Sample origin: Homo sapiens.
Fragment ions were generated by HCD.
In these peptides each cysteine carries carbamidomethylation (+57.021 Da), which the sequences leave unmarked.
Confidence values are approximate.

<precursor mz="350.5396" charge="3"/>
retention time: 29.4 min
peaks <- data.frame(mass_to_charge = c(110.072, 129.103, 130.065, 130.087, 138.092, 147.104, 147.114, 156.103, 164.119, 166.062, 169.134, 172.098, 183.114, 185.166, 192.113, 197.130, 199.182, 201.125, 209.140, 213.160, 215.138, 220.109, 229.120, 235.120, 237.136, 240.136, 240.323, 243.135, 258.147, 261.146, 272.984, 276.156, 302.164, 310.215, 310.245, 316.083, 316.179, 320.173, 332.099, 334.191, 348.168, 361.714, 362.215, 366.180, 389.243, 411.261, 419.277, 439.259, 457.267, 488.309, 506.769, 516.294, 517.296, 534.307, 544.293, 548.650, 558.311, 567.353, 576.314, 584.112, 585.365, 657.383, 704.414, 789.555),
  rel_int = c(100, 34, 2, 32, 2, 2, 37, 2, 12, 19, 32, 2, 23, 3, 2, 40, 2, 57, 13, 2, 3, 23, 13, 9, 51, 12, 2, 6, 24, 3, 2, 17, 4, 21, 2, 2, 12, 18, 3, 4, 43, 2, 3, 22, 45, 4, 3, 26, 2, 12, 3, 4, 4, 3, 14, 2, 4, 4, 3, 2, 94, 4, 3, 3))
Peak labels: 110.072 imm(H), 129.103 y1-H2O, 130.087 y1-NH3, 147.114 y1, 169.134 PV-CO internal, 185.166 VL-CO internal, 197.130 PV internal, 201.125 a2, 209.140 VH-CO internal, 213.160 VL internal, 229.120 b2, 235.120 HP internal, 237.136 VH internal, 243.135 LE internal, 258.147 y2-H2O, 276.156 y2, 310.215 PVL internal, 334.191 VHP internal, 348.168 EVH-H2O internal, 361.714 y6++, 366.180 EVH internal, 389.243 y3, 439.259 PVLE internal, 488.309 y4, 544.293 b5-H2O, 567.353 y5-H2O, 585.365 y5, 704.414 y6-H2O
Proposed sequence: VEVHPVLEK
How sure: confident
PTMs: none
Chemical formula: C48H80N12O14
Calculated mass: 1048.5917 Da
Intensity explained: 79%
From protein: YTH domain-containing family protein 3 (YTHDF3, Q7Z739)
Location: 389-397
Species: Homo sapiens